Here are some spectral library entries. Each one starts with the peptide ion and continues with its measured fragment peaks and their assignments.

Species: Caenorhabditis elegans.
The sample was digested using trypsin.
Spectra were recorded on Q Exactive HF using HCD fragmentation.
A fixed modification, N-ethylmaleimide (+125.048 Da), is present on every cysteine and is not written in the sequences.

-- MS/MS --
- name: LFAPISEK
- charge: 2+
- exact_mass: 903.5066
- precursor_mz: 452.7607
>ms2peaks
(86.097 | 100) immonium L/I
(233.165 | 28) a2
(120.081 | 26) immonium F
(644.362 | 19) y6
(72.081 | 16)
(143.118 | 13)
(573.325 | 13) y5
(261.160 | 13) b2
(70.066 | 11) immonium P
(84.081 | 10) immonium K-NH3
(270.145 | 10)
(129.102 | 9) y1-H2O
(363.188 | 8) y3
(279.170 | 8)
(791.431 | 7) y7
(279.134 | 6)
(147.113 | 6) y1
(136.076 | 5)
(116.071 | 5)
(475.332 | 5)
(287.166 | 4) y5²⁺
(474.329 | 4)
(201.123 | 4) IS internal
(110.072 | 3)
(166.086 | 3)
(221.092 | 3)
(114.092 | 3)
(171.113 | 3)
(141.102 | 3) AP-CO internal
(169.097 | 3) AP internal
(84.045 | 2) immonium E-H2O
(193.097 | 2)
(147.076 | 2)
(175.072 | 2)
(211.144 | 2) PI internal
(102.055 | 2) immonium E
(618.346 | 2)
(74.061 | 2)
(68.688 | 2)
(332.196 | 2) b3
(183.149 | 2) PI-CO internal
(156.077 | 2)
(187.144 | 2)
(258.145 | 2) y2-H2O
(132.102 | 2)
(261.123 | 2)
(225.196 | 2)
(215.139 | 2)
(519.275 | 2)
(476.271 | 2) y4
(173.129 | 2) IS-CO internal
(260.197 | 2)
(130.086 | 2) y1-NH3
(340.125 | 2)
(298.176 | 2) PIS internal
(112.112 | 1)
(87.056 | 1)
(157.134 | 1)
(209.129 | 1)
(427.219 | 1) PISE internal
(133.061 | 1)
(148.060 | 1)
(518.272 | 1)
(286.140 | 1)
Chance of being right: 99%

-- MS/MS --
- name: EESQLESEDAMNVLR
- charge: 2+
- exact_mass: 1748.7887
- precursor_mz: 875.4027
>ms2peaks
(1034.494 | 100) y9
(1163.537 | 92) y10
(1276.621 | 53) y11
(216.098 | 45) SQ internal
(456.173 | 33) b4-H2O
(703.392 | 33) y6
(818.419 | 31) y7
(947.462 | 28) y8
(259.092 | 20) b2
(241.082 | 18) b2-H2O
(569.257 | 18) b5-H2O
(501.314 | 18) y4
(175.119 | 17) y1
(438.162 | 17)
(327.130 | 17) ESQ-H2O internal
(345.141 | 16) ESQ internal
(328.114 | 16) b3-H2O
(1145.525 | 16) y10-H2O
(659.340 | 16)
(632.355 | 15) y5
(288.203 | 14) y2
(231.098 | 14) a2
(198.087 | 12) SQ-H2O internal
(587.268 | 11) b5
(474.183 | 11) b4
(329.182 | 9) SQL internal
(1491.712 | 9) y13
(243.134 | 8) LE internal
(387.272 | 8) y3
(546.256 | 7)
(310.103 | 6)
(559.273 | 6) a5
(458.224 | 6) ESQL internal
(213.087 | 6)
(250.119 | 6)
(346.124 | 5) b3
(511.204 | 5)
(693.837 | 5) y12-H2O²⁺
(440.214 | 5)
(199.071 | 5) ES-H2O internal
(379.161 | 5)
(136.076 | 5)
(441.197 | 4)
(398.119 | 4)
(1016.484 | 4) y9-H2O
(716.309 | 4) b6
(363.151 | 4)
(428.178 | 4)
(506.225 | 4)
(284.161 | 4)
(1404.680 | 4) y12
(524.236 | 4)
(631.345 | 4)
(129.283 | 4)
(300.119 | 4)
(1387.656 | 4) y12-NH3
(698.298 | 4) b6-H2O
(242.150 | 4) QL internal
(371.192 | 4) QLE internal
(181.061 | 4)
(417.215 | 4)
(217.082 | 4) ES internal
(278.113 | 4)
(416.130 | 3)
Chance of being right: 99%